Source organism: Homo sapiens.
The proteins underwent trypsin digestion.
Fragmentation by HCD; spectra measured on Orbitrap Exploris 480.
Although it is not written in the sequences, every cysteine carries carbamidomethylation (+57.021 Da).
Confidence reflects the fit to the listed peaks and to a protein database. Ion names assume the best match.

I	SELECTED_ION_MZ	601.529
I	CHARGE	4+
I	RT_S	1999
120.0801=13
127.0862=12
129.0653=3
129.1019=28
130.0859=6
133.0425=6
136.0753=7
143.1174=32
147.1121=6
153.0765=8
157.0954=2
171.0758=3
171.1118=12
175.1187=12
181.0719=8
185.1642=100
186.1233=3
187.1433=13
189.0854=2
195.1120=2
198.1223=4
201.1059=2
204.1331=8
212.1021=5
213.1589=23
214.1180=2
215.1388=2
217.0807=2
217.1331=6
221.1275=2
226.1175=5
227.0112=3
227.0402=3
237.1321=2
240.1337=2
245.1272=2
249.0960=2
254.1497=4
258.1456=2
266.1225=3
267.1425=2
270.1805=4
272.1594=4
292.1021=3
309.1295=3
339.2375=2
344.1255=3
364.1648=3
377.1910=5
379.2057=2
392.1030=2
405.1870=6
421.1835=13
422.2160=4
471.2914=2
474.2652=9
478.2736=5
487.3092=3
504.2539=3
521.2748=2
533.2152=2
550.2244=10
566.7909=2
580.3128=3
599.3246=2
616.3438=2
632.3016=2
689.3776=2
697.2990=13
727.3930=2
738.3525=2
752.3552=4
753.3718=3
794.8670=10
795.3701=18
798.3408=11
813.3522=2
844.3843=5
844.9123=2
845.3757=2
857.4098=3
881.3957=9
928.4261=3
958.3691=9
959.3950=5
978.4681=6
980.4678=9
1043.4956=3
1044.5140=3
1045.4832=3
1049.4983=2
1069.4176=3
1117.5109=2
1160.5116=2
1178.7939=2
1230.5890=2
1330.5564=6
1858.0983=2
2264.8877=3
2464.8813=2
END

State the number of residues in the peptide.
A total of 20 residues.

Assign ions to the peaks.
120.0801,imm(F)
129.1019,y1-H2O
130.0859,y1-NH3
133.0425,imm(C(cam))
147.1121,y1
153.0765,a1
181.0719,b1
186.1233,y2-H2O
204.1331,y2
292.1021,b2-NH3
309.1295,b2
364.1648,y3
405.1870,b3-NH3
421.1835,y4
422.2160,b3
478.2736,int. QLVH
504.2539,b4-NH3
521.2748,b4
533.2152,int. PFQC
550.2244,y5
697.2990,y6
794.8670,b13-NH3 2+
795.3701,b13-NH3 2+ isotope
798.3408,y7
844.9123,b14-H2O 2+
928.4261,b8-NH3
958.3691,y8
1069.4176,y9-NH3
1330.5564,y11

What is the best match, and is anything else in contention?
1. [Carbamyl]-HQLVHTGEKPFQCTFEGCGK, probability 0.90

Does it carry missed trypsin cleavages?
Zero missed sites.

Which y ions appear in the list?
y1, y2, y3, y4, y5, y6, y7, y8 and y11.

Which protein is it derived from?
Transcriptional repressor protein YY1 (YY1, P25490), residues 343 to 362 (not unique: other genes encoding it, 1).